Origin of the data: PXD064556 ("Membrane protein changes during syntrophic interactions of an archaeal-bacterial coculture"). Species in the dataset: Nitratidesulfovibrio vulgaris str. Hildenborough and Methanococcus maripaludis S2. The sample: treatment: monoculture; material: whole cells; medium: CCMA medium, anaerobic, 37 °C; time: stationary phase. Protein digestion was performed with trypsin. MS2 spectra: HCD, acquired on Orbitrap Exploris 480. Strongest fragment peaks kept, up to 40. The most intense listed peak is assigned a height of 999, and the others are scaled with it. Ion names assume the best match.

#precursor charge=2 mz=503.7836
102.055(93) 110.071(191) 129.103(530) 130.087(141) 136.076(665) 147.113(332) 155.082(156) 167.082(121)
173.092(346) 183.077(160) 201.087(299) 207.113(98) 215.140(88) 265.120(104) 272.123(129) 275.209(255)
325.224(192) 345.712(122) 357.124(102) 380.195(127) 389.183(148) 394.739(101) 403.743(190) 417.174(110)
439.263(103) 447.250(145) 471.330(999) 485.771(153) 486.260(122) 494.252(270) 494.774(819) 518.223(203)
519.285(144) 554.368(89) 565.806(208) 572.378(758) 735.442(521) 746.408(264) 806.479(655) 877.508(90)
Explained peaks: 147.113 y1 +K, 275.209 y2 +K, 471.330 y4 +PV, 572.378 y5 +T, 735.442 y6 +Y, 806.479 y7 +A, 403.743 y7²⁺, 877.508 y8 +A, 439.263 y8²⁺, 201.087 b2 +EA, 272.123 b3 +A, 129.103 y1-H2O, 130.087 y1-NH3, 554.368 y5-H2O, 394.739 y7-H2O²⁺, 183.077 b2-H2O, 417.174 b4-H2O, 518.223 b5-H2O, 102.055 a1, 173.092 a2, 494.774 p-H2O²⁺, 265.120 YT internal, 325.224 PVK internal, 136.076 Imm-Y
Assignment: EAAYTPVKK
ID confidence: 99%
Other candidates: none found
Formula: C46H75N11O14 | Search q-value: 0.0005 | Species: Methanococcus maripaludis | Observed mass: 1005.553 Da | Residues the ladder does not order: P6-V7